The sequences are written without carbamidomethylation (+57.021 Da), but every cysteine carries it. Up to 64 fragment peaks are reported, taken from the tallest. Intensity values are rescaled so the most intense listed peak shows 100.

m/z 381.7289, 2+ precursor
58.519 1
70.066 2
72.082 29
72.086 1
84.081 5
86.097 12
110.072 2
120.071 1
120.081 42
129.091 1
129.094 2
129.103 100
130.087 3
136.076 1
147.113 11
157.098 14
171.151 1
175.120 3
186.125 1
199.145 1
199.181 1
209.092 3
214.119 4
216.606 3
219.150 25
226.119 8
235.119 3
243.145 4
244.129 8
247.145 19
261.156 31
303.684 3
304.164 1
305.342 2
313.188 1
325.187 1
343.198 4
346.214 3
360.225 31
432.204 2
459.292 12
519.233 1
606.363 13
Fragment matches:
mz,ion
72.082,immonium V
84.081,immonium K-NH3
120.081,immonium F
129.103,a2
130.087,y1-NH3
147.113,y1
157.098,b2
171.151,int(VV-CO)
186.125,int(VN-CO)
199.145,int(VV)
214.119,int(VN)
219.150,int(VF-CO)
243.145,y2-H2O
244.129,y2-NH3
247.145,int(VF)
261.156,y2
303.684,y5 2+
304.164,b3
313.188,int(VVN)
343.198,y3-NH3
346.214,int(VFV)
360.225,y3
459.292,y4
606.363,y5
Plausible peptides:
1. GVFVVNK, probability 99%
PTMs: none; Precursor mass error: -0.4 ppm; Intensity explained: 88%; Backbone bonds with an ion: 5 of 6; Protein match: thioredoxin-dependent peroxiredoxin (BJF96_g2631, A0A2J8CB00); Protein's organism: Verticillium dahliae

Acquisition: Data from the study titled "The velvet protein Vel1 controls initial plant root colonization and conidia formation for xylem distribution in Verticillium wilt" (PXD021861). Material from Verticillium dahliae JR2 was analysed. Cleavage enzyme: trypsin. Mass spectrometer Q Exactive HF, fragmentation HCD.